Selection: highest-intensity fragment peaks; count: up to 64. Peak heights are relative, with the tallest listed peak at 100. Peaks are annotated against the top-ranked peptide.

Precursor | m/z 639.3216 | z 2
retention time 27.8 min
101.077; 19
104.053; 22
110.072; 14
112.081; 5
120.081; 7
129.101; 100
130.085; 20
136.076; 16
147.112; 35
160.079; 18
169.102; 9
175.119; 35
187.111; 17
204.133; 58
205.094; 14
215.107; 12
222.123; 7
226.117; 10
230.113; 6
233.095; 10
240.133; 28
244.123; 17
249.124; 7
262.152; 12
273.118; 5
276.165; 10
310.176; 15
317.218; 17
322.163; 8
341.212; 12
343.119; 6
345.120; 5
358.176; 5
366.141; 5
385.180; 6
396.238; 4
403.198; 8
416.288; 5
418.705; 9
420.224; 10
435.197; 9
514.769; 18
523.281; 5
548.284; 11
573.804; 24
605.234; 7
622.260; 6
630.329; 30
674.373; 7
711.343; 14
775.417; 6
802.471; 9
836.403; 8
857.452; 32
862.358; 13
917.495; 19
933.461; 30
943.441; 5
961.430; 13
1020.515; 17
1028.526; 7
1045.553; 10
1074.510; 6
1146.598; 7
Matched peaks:
| m/z | ion |
|---|---|
| 104.053 | imm(M) |
| 129.101 | y1-H2O+ |
| 130.085 | y1-NH3+ |
| 147.112 | y1+ |
| 187.111 | y2-NH3+ |
| 204.133 | y2+ |
| 233.095 | b2+ |
| 317.218 | y3+ |
| 416.288 | y4+ |
| 514.769 | y9-NH3++ |
| 523.281 | y9++ |
| 573.804 | y10++ |
| 674.373 | y6+ |
| 802.471 | y7+ |
| 862.358 | b7+ |
| 917.495 | y8+ |
| 961.430 | b8+ |
| 1028.526 | y9-NH3+ |
| 1045.553 | y9+ |
| 1074.510 | b9+ |
| 1146.598 | y10+ |
ID: MTQDKEEVIGK - 0.99
Mods: none | Molecular formula: C53H92N14O20S | Calculated monoisotopic mass: 1276.6333 Da | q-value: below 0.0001 | Protein match: Pro-apoptotic WT1 regulator (PAWR, A0A8V0YLI1) | Position in protein: 224-234 | Residues the ladder does not order: none

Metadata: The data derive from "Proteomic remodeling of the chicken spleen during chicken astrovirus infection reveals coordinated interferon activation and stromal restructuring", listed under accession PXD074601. organism=Gallus gallus. The study asks how chicken astrovirus infection, linked to white chick syndrome, changes the spleen proteome. Twenty-one-day-old specific-pathogen-free White Leghorn chickens were orally infected with the virus or given PBS, and spleens taken 4 days later were compared by label-free quantitative proteomics and integrated with earlier RNA-seq data. Cleaved with trypsin. Spectra from Q Exactive.